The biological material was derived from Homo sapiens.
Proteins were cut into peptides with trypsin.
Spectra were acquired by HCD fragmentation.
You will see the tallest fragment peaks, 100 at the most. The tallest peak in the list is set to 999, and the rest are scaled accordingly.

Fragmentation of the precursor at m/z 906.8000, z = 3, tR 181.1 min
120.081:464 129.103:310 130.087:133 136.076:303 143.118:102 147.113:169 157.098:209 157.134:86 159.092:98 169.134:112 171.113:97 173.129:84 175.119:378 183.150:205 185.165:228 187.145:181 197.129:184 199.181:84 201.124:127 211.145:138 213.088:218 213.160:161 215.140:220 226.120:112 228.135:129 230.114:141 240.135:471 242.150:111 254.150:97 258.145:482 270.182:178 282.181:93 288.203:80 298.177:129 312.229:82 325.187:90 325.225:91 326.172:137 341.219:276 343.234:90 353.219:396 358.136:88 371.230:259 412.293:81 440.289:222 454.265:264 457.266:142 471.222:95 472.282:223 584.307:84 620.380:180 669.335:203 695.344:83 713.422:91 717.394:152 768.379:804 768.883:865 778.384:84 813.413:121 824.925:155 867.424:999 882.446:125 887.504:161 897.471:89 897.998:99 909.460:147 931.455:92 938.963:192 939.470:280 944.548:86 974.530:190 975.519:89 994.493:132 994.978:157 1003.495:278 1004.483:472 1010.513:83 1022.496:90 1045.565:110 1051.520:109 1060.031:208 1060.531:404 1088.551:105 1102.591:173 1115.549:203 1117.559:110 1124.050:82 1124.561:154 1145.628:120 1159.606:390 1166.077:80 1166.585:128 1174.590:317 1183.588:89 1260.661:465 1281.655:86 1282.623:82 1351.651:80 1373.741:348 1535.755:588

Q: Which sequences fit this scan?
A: (+43.01)-LTITQLENNIPSSFLHPNWASHR
Confidence in the match: 0.99

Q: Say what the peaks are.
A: {"y1": 175.119, "y7": 867.424, "y8": 1004.483, "y9": 1117.559, "y13": 1535.755, "y13++": 768.379, "y14++": 824.925, "y16++": 938.963, "y17++": 1003.495, "y18++": 1060.031, "y19++": 1124.050, "y20++": 1174.590, "y22++": 1281.655, "b1": 157.098, "b2": 258.145, "b3": 371.230, "b4": 472.282, "b6": 713.422, "y17-H2O++": 994.493, "y17-NH3++": 994.978, "y18-NH3++": 1051.520, "y19-NH3++": 1115.549, "y20-NH3++": 1166.077, "b2-H2O": 240.135, "b3-H2O": 353.219, "b4-H2O": 454.265, "b8-NH3": 939.470, "a1": 129.103, "a3": 343.234, "internal-IP-CO": 183.150, "internal-TI-CO": 187.145, "internal-TI-H2O": 197.129, "internal-IP": 211.145, "internal-TI": 215.140, "internal-NI": 228.135, "internal-TQ": 230.114, "internal-QL": 242.150, "internal-IPS": 298.177, "internal-NIP": 325.187, "internal-ENN": 358.136, "internal-LENN": 471.222, "internal-PSSFLH": 669.335, "Imm-F": 120.081, "Imm-W": 159.092, "y13++ isotope": 768.883, "y18++ isotope": 1060.531, "y19++ isotope": 1124.561, "y20-NH3++ isotope": 1166.585}

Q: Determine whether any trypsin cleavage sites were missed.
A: None present.